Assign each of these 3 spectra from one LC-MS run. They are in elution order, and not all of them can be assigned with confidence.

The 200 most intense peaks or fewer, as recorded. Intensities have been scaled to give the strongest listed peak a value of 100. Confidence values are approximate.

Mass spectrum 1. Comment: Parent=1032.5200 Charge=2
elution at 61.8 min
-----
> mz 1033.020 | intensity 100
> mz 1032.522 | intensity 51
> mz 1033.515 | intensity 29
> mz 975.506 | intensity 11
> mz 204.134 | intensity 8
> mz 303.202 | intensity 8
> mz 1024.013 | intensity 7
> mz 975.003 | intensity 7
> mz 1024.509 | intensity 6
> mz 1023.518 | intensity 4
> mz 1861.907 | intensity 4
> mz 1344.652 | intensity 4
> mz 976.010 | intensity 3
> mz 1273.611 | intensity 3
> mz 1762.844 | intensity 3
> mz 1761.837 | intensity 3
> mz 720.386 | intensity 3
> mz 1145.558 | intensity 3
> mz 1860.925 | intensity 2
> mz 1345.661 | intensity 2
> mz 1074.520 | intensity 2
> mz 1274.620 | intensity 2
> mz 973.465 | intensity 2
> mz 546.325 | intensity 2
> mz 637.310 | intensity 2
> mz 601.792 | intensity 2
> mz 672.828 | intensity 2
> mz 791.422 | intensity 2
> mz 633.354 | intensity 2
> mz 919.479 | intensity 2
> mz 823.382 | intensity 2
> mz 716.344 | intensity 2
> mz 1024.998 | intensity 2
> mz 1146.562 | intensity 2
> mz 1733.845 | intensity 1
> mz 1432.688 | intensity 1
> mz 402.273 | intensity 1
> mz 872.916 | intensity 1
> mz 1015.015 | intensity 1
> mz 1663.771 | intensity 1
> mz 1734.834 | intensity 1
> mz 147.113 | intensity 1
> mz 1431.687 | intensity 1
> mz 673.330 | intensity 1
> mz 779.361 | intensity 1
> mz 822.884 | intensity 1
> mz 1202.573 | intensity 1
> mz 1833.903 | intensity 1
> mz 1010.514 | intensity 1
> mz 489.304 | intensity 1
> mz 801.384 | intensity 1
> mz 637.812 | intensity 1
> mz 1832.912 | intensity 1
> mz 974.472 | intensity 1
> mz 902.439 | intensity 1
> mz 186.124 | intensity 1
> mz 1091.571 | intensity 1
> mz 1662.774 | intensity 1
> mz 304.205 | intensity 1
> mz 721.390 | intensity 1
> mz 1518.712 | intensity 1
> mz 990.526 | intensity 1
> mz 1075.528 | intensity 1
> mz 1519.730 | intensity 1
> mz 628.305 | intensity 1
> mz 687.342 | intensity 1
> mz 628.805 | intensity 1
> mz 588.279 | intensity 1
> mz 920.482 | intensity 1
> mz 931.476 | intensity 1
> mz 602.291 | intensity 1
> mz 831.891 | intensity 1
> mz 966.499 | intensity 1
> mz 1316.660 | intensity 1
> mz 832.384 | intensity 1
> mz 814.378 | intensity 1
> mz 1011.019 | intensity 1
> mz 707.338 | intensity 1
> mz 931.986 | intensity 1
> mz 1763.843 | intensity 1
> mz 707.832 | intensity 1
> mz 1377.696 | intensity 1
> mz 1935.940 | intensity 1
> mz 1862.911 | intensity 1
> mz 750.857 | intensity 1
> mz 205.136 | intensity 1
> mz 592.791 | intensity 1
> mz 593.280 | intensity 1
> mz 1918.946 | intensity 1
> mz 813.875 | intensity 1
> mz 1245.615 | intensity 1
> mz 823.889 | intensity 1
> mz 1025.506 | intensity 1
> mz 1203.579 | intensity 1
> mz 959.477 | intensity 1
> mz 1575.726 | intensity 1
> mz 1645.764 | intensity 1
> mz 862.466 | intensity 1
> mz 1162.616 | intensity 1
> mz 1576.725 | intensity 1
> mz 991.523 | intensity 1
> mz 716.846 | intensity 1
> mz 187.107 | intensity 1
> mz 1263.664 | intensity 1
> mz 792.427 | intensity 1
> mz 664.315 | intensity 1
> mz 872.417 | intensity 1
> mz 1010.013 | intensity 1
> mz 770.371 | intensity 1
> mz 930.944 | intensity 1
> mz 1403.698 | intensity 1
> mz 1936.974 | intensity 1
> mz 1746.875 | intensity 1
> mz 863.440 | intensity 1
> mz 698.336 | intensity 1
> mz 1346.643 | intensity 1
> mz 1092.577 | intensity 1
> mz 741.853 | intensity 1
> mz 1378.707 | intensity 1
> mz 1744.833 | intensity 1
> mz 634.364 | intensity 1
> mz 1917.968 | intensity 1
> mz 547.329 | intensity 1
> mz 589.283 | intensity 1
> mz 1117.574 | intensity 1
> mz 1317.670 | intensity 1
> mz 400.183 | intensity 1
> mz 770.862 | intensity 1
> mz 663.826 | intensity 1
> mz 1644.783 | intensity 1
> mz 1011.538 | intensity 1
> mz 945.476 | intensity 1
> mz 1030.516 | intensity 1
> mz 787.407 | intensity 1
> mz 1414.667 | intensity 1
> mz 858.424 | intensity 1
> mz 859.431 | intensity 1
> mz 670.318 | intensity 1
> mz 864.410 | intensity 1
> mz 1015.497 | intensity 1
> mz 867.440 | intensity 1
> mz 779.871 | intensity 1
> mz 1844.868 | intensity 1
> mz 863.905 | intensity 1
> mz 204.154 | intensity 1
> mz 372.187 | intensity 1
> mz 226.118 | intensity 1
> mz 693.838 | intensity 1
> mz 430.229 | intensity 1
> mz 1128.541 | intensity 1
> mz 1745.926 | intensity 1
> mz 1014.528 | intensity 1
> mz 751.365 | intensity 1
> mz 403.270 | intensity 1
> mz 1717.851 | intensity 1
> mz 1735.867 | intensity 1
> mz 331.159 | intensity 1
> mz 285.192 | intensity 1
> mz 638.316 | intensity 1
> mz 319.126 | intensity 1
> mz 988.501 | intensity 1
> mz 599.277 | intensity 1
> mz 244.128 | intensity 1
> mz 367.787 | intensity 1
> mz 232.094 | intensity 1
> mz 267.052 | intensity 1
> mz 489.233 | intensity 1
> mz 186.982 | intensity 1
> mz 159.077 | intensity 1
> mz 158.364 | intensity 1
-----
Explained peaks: 147.113 y1+ +K, 204.134 y2+ +G, 303.202 y3+ +V, 402.273 y4+ +V, 489.304 y5+ +S, 546.325 y6+ +G, 633.354 y7+ +S, 720.386 y8+ +S, 791.422 y9+ +A, 862.466 y10+ +A, 919.479 y11+ +G, 990.526 y12+ +A, 1091.571 y13+ +T, 1162.616 y14+ +A, 1263.664 y15+ +T, 1377.696 y16+ +N, 931.476 y21++, 975.003 y22++ +S, 588.279 b6+, 687.342 b7+ +V, 801.384 b8+ +N, 902.439 b9+ +T, 973.465 b10+ +A, 1074.520 b11+ +T, 1145.558 b12+ +A, 1202.573 b13+ +G, 601.792 b13++, 1273.611 b14+ +A, 637.310 b14++, 1344.652 b15+ +A, 672.828 b15++, 1431.687 b16+ +S, 716.344 b16++, 1518.712 b17+ +S, 1575.726 b18+ +G, 1662.774 b19+ +S, 831.891 b19++, 1761.837 b20+ +V, 1860.925 b21+ +V, 930.944 b21++, 959.477 b22++ +G, 186.124 y2-H2O+, 187.107 y2-NH3+, 285.192 y3-H2O+, 966.499 y22-NH3++, 670.318 b7-NH3+, 1128.541 b12-NH3+, 592.791 b13-H2O++, 593.280 b13-NH3++, 628.305 b14-H2O++, 663.826 b15-H2O++, 664.315 b15-NH3++, 1414.667 b16-NH3+, 707.338 b16-H2O++, 750.857 b17-H2O++, 779.361 b18-H2O++, 1644.783 b19-H2O+, 1645.764 b19-NH3+, 822.884 b19-H2O++, 823.382 b19-NH3++, 1744.833 b20-NH3+, 872.417 b20-H2O++, 872.916 b20-NH3++, 232.094 a3+, 945.476 a10+, 1245.615 a14+, 1316.660 a15+, 1733.845 a20+, 1832.912 a21+, 1023.518 prec-H2O++, 1024.013 prec-NH3++, 1032.522 prec++, 159.077 internal-AS, 226.118 internal-ATA-H2O, 244.128 internal-ATA, 319.126 internal-SSGS, 331.159 internal-SGSV, 205.136 y2+ iso1, 304.205 y3+ iso1, 547.329 y6+ iso1, 589.283 b6+ iso1, 602.291 b13++ iso1, 628.805 b14-H2O++ iso1, 637.812 b14++ iso1, 638.316 b14++ iso2, 673.330 b15++ iso1, 716.846 b16++ iso1, 721.390 y8+ iso1, 751.365 b17-H2O++ iso1, 792.427 y9+ iso1, 823.889 b19-NH3++ iso1, 920.482 y11+ iso1, 931.986 y21++ iso1, 974.472 b10+ iso1, 975.506 y22++ iso1, 976.010 y22++ iso2, 991.523 y12+ iso1, 1024.509 prec-NH3++ iso1, 1033.020 prec++ iso1, 1033.515 prec++ iso2, 1075.528 b11+ iso1, 1092.577 y13+ iso1, 1146.562 b12+ iso1, 1203.579 b13+ iso1, 1274.620 b14+ iso1, 1317.670 a15+ iso1, 1345.661 b15+ iso1, 1378.707 y16+ iso1, 1432.688 b16+ iso1, 1576.725 b18+ iso1, 1663.771 b19+ iso1, 1734.834 a20+ iso1, 1762.844 b20+ iso1, 1763.843 b20+ iso2, 1833.903 a21+ iso1
Call: N(deam)SGATRVNTATAGAASSGSVVGK (confident, 98%)
Explained intensity: 91%
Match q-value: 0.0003
Protein match: Putative dihydrolipoamide acetyltransferase (C3747_222g97, A0A2V2VRW9)

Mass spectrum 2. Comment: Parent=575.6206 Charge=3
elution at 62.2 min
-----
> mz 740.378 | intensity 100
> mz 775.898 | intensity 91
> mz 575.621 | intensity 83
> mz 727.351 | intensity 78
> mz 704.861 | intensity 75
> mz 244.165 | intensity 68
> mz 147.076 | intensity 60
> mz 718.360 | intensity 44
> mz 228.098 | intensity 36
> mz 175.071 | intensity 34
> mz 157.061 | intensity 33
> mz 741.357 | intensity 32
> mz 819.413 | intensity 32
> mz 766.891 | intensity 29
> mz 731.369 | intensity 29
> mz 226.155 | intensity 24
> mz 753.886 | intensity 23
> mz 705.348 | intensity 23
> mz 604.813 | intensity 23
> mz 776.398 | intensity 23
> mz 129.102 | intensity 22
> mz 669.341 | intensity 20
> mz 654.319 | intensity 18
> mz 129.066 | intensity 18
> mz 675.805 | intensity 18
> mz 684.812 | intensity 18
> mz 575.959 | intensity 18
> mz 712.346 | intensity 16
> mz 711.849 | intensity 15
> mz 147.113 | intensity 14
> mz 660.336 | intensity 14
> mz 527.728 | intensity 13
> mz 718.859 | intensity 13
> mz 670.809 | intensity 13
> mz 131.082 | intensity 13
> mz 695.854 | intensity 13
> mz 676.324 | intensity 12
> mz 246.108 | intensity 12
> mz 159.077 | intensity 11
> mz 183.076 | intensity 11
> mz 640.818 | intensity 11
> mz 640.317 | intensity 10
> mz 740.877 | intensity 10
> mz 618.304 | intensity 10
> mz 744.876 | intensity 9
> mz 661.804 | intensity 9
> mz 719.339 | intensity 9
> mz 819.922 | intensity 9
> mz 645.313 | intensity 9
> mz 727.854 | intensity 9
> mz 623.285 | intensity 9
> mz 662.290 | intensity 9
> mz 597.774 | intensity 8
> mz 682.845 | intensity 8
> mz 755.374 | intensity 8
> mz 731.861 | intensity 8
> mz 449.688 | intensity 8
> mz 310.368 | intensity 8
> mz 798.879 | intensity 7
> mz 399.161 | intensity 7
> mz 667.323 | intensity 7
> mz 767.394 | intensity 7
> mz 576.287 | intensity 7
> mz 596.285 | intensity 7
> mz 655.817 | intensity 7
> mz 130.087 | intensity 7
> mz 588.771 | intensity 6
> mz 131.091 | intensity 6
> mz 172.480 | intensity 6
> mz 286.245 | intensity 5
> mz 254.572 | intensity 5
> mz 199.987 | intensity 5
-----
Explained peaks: 147.113 y1+ +K, 244.165 y2+ +P, 669.341 y12++, 704.861 y13++ +A, 740.378 y14++ +A, 775.898 y15++ +A, 819.413 y16++ +S, 175.071 b2+ +SS, 246.108 b3+ +A, 527.728 b11++, 684.812 b14++ +VQS, 741.357 b15++ +I, 129.102 y1-H2O+, 130.087 y1-NH3+, 226.155 y2-H2O+, 660.336 y12-H2O++, 695.854 y13-H2O++, 731.369 y14-H2O++, 731.861 y14-NH3++, 766.891 y15-H2O++, 157.061 b2-H2O+, 228.098 b3-H2O+, 675.805 b14-H2O++, 147.076 a2+, 575.621 prec+++, 131.082 internal-SA-CO, 159.077 internal-SA, 575.959 prec+++ iso1, 740.877 y14++ iso1, 767.394 y15-H2O++ iso1, 776.398 y15++ iso1, 819.922 y16++ iso1
Call: SSAAAEAAQTKVQSIPK plus a calcium ion in place of two protons (+37.947 Da), site not determined (probable, 90%)

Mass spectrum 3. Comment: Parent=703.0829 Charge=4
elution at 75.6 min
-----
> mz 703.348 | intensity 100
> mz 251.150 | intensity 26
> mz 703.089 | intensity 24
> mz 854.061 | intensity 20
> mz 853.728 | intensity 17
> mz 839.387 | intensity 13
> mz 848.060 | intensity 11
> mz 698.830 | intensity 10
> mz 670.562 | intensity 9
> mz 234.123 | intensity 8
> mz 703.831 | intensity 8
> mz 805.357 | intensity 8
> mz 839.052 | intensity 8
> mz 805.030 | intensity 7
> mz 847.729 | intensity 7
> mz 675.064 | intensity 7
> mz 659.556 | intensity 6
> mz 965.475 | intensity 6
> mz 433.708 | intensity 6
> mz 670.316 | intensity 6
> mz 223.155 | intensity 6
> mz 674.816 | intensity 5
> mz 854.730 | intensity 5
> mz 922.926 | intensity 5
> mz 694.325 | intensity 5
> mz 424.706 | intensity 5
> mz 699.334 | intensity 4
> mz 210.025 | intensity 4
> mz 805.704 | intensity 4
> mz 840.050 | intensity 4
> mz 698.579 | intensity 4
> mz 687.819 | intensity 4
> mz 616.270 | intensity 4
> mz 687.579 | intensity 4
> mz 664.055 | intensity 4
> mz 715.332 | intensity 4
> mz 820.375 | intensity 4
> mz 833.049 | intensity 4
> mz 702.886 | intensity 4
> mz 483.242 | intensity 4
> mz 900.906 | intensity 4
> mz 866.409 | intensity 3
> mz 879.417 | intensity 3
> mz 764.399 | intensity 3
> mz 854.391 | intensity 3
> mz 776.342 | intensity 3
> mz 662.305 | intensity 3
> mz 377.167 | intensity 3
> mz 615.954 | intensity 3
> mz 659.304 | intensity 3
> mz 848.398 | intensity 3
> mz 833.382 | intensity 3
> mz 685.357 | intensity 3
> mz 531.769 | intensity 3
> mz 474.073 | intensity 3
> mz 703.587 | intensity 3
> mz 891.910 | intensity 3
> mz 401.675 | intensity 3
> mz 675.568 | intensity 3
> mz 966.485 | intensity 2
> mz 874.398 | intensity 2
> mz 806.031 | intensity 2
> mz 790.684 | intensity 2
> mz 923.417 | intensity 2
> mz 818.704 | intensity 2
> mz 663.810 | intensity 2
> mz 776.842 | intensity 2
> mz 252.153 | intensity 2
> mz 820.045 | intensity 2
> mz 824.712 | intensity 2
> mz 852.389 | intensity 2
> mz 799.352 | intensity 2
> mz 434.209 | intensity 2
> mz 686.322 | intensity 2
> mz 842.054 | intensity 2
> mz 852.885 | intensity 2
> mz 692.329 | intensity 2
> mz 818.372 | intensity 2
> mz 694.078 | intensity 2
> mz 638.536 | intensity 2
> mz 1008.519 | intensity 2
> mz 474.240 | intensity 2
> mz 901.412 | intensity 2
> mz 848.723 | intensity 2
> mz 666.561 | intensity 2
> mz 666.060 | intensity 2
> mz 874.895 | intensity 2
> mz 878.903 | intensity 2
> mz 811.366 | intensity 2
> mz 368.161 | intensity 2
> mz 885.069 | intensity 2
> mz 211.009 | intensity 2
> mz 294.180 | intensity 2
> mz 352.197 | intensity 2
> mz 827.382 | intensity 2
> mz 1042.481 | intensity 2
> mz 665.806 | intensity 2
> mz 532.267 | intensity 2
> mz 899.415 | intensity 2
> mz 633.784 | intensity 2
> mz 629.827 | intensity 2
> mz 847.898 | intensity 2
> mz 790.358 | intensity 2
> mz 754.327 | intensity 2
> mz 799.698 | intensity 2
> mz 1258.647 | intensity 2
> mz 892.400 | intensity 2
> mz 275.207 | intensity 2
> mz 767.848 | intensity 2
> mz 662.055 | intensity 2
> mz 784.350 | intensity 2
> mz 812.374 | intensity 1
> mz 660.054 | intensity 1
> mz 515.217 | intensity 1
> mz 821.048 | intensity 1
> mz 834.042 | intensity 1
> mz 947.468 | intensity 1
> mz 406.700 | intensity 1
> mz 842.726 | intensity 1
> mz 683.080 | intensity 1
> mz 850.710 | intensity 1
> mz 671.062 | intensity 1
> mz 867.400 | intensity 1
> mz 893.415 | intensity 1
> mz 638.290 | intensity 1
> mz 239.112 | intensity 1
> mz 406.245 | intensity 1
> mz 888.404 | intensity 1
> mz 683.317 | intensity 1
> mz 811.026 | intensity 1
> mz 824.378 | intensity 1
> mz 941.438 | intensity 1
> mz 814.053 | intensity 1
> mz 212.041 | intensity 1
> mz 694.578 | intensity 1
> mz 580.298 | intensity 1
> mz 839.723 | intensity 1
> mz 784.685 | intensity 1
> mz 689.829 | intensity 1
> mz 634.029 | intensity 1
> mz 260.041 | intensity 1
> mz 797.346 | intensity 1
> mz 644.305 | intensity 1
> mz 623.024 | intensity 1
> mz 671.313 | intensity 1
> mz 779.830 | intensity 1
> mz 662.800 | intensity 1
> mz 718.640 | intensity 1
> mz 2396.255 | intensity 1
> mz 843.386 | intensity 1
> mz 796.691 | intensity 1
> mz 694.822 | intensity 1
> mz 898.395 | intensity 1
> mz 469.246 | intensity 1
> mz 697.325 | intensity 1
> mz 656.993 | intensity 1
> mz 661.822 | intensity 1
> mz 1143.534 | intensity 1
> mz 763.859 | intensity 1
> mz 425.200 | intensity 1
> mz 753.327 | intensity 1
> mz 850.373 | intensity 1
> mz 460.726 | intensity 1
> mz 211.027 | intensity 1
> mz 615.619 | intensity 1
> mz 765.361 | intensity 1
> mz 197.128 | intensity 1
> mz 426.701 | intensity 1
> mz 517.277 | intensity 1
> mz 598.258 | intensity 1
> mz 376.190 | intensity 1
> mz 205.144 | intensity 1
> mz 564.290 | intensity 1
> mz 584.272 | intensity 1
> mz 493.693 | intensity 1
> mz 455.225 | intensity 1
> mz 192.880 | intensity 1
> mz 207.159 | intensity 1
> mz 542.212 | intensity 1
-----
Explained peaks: no ion series assigned
Call: no confident match

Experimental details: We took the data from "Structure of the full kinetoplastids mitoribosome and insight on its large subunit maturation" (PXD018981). The study's record names Leishmania tarentolae and Trypanosoma cruzi cruzi. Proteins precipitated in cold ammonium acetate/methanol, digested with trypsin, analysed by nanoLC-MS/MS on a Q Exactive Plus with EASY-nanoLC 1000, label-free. Digestion was done with trypsin.